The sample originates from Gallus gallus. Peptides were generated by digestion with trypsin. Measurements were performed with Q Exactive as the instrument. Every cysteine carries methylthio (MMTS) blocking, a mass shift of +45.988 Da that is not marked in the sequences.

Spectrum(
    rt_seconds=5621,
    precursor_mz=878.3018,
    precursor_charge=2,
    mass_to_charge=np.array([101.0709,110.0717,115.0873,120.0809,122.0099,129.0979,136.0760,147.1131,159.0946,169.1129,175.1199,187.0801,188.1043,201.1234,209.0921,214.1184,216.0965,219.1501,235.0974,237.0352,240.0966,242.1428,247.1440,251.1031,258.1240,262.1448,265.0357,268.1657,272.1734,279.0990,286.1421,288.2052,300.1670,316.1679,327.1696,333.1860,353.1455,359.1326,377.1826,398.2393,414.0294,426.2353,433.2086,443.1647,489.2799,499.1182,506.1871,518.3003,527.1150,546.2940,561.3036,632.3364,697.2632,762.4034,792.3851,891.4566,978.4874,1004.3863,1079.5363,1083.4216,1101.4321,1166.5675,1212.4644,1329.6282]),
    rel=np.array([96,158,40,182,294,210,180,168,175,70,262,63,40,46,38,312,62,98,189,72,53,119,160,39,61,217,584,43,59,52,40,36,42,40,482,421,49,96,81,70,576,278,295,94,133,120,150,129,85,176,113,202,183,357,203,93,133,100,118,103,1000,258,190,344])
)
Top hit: CDCIQPGSYGNTCEK [0.99]
Modifications: only the fixed ones | Mass error: -0.6 ppm
Fragment assignments: {"Imm-Q": 101.0709, "a1": 122.0099, "Imm-Y": 136.0760, "y1": 147.1131, "a2": 237.0352, "b2": 265.0357, "b3": 414.0294, "a4": 499.1182, "b4": 527.1150, "y6": 697.2632, "y9": 1004.3863, "y10-H2O": 1083.4216, "y10": 1101.4321, "y11-NH3": 1212.4644}